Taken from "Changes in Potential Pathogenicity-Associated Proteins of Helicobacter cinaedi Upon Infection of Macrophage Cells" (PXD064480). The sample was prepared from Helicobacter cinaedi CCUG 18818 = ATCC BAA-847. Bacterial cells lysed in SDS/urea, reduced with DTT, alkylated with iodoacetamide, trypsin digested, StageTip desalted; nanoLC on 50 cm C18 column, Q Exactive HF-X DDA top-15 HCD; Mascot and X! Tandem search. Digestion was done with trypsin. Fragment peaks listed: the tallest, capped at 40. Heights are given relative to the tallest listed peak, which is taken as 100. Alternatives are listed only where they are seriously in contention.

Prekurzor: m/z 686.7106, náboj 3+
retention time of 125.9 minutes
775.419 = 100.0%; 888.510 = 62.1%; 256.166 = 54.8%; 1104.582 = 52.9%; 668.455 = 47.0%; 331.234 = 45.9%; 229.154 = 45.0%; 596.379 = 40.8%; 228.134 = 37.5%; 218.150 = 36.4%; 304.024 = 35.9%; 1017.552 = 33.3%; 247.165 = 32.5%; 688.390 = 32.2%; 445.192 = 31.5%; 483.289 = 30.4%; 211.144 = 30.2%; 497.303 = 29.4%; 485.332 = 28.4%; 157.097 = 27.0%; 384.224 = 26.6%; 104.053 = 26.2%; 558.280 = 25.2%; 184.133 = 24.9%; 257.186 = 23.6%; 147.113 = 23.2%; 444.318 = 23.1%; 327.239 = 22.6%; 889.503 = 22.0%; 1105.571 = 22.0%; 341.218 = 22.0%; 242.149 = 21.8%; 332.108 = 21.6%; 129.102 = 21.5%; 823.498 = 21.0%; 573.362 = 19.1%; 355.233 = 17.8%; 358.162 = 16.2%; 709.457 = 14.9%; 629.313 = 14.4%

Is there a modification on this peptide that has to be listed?
No, nothing to report.

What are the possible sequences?
VGVVGAIINMSELSDEILAK
Conf.: 0.99

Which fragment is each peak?
imm(M) (104.053), a2+ (129.102), y1+ (147.113), b2+ (157.097), y2+ (218.150), int IN (228.134), int GAI (242.149), b3+ (256.166), a4+ (327.239), y3+ (331.234), int SDE (332.108), int IIN (341.218), b4+ (355.233), int DEI (358.162), y4+ (444.318), int ELSD (445.192), b6+ (483.289), y5+ (573.362), b7+ (596.379), y6+ (688.390), b8+ (709.457), y7+ (775.419), b9+ (823.498), y8+ (888.510), y9+ (1017.552), y10+ (1104.582)

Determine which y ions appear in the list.
y1, y2, y3, y4, y5, y6, y7, y8, y9 and y10.